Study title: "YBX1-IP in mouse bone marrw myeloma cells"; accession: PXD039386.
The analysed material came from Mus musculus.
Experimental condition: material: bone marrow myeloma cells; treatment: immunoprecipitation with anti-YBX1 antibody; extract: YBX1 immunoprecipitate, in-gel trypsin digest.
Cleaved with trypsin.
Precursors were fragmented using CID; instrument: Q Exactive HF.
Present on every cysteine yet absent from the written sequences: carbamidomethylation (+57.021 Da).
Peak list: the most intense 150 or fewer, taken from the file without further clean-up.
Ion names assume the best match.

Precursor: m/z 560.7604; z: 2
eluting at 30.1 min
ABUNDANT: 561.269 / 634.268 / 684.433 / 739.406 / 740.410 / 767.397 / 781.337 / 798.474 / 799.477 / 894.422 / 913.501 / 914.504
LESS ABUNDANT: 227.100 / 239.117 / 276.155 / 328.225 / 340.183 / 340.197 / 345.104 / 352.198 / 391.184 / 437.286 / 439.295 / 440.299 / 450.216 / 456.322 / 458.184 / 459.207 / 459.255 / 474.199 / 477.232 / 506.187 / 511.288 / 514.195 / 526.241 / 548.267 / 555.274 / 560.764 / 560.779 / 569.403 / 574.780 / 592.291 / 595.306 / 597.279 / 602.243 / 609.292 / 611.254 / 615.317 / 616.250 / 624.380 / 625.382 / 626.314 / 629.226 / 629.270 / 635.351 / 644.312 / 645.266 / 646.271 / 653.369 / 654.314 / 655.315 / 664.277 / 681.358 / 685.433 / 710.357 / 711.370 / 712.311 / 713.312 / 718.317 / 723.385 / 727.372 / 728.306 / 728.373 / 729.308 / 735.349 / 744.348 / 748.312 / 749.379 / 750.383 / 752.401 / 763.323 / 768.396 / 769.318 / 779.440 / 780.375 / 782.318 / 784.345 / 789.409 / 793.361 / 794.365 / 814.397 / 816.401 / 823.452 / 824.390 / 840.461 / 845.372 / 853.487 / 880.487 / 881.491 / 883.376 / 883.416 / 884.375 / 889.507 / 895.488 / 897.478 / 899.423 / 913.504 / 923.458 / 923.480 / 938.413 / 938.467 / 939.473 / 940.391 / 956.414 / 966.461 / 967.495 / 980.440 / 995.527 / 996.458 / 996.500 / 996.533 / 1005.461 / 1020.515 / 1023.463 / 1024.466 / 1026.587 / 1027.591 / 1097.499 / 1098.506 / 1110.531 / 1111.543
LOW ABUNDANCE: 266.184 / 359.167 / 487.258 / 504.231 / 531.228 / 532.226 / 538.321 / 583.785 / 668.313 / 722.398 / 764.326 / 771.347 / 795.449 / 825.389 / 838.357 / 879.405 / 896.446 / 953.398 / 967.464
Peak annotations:
276.155,y2
391.184,y3
634.268,y5
781.337,y6
894.422,y7
1023.463,y8
227.100,b2
340.183,b3
487.258,b4
615.317,b5
845.372,b7
616.250,y5-H2O
763.323,y6-H2O
1005.461,y8-H2O
560.764,precursor²⁺
764.326,y6-H2O 13C
1024.466,y8 13C
Proposed peptide: PELFQDDEK - 99%
Calculated mass: 1119.5084 Da | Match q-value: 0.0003 | Source protein: Unconventional myosin-Va (Myo5a, Q99104) | Taxon: Mus musculus | Measured neutral mass: 1119.506 Da | Cleavage: one end was not made by the enzyme